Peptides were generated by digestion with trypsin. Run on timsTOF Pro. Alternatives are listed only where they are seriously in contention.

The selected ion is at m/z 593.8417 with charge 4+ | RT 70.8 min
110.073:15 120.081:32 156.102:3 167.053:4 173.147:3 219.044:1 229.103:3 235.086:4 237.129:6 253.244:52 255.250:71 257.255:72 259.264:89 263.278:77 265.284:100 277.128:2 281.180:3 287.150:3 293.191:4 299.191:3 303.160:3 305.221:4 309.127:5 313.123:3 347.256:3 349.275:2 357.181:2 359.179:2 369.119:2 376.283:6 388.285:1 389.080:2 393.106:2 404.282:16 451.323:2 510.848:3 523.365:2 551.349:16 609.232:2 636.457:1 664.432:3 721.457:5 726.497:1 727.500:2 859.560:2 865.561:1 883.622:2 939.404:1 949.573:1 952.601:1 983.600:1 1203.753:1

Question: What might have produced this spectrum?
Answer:
#1 (+304.21)-VFLGNSDNNSHK(+304.21)K(+304.21): almost certain

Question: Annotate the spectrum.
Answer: 451.323 = y1 +K(+304.21) | 883.622 = y2 +K(+304.21) | 510.848 = y3(2+) +H | 404.282 = b1 +(+304.21)-V | 551.349 = b2 +F | 664.432 = b3 +L | 721.457 = b4 +G | 1203.753 = y5-H2O | 376.283 = a1 | 523.365 = a2 | 110.073 = imm(H) | 120.081 = imm(F)